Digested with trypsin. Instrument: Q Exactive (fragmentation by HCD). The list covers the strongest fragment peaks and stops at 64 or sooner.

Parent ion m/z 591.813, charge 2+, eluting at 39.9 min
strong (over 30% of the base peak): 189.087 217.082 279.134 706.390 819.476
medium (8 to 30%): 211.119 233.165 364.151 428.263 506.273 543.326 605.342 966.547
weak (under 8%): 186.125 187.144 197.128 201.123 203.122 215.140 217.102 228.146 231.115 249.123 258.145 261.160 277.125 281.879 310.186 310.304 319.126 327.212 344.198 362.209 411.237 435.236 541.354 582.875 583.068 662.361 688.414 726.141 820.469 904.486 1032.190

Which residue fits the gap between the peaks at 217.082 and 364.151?
A residue mass of 147.068, that of phenylalanine (F), matches the observed gap of 147.069.

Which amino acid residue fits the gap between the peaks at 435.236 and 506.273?
The gap equals 71.037 and corresponds to alanine (A), which has a residue mass of 71.037.

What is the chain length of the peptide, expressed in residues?
The peptide is 10 residues long.

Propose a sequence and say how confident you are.
SEFITVARPY
Assignment confidence: confident

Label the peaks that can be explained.
y2+ = 279.134, y3+ = 435.236, y4+ = 506.273, y5+ = 605.342, y6+ = 706.390, y7+ = 819.476, y8+ = 966.547, b2+ = 217.082, b3+ = 364.151, b8+ = 904.486, a2+ = 189.087, internal-IT-CO = 187.144, internal-IT-H2O = 197.128, internal-TV = 201.123, internal-IT = 215.140, internal-AR = 228.146, internal-FI-CO = 233.165, internal-FI = 261.160, internal-VAR = 327.212, internal-FIT-H2O = 344.198, internal-FIT = 362.209, internal-TVAR = 428.263

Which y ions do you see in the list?
y2, y3, y4, y5, y6, y7 and y8.

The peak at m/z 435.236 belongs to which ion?
m/z 435.236 = y3+; the last 3 residues (RPY), charge 1+.